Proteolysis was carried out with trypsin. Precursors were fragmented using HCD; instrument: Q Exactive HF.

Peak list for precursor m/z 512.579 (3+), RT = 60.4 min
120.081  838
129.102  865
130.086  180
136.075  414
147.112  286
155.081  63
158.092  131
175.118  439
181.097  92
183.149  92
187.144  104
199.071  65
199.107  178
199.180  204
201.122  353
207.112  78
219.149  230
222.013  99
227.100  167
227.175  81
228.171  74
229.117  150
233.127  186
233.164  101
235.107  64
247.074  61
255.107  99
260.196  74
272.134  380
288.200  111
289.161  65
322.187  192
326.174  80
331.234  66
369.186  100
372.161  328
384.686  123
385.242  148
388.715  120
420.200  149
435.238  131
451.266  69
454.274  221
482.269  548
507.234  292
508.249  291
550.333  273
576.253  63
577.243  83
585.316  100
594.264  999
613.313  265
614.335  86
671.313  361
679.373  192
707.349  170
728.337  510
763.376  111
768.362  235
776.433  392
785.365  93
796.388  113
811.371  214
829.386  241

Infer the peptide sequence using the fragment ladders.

In neutral form, the 3+ precursor at m/z 512.579 has a mass of 1534.715 Da.

The y ladder begins at 19.018 (water plus a proton) and is read from the C-terminus:
y1 175.118: +156.100 = R
y2 289.161: +114.043 = N
y3 420.200: +131.039 = M
y4 507.234: +87.034 = S
y5 594.264: +87.030 = S
y6 707.349: +113.085 = L/I
Beyond the last y ion, up to the whole peptide (MH+): 828.37 = an unassigned stretch

b ions: N-terminus first, starting mass one proton (1.007):
b2 272.134: +271.127 = perhaps D + R (order unknown)
b3 369.186: +97.052 = P
b4 482.269: +113.083 = L/I
b5 613.313: +131.044 = M
b6 728.337: +115.024 = D
b7 829.386: +101.049 = T

Together the steps give [271.127 Da]PLMDTLSSMNR, with each open stretch written as its mass. Mass does not tell L from I, so L stands for either.

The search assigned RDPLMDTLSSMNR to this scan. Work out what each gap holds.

RD weighs 271.128, for the gap of 271.127.
Peptide mass: 1534.723 Da (calculated).

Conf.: 0.99
Fragment matches:
594.26  y5+
482.27  b4+
728.34  b6+
175.12  y1+
272.13  b2+
507.23  y4+
613.31  b5+
829.39  b7+
768.36  prec++
454.27  a4+
811.37  b7-H2O+
233.13  b4-NH3++
707.35  y6+
420.20  y3+
158.09  y1-NH3+
585.32  a5+
369.19  b3+
255.11  b2-NH3+
577.24  y5-NH3+
289.16  y2+
576.25  y5-H2O+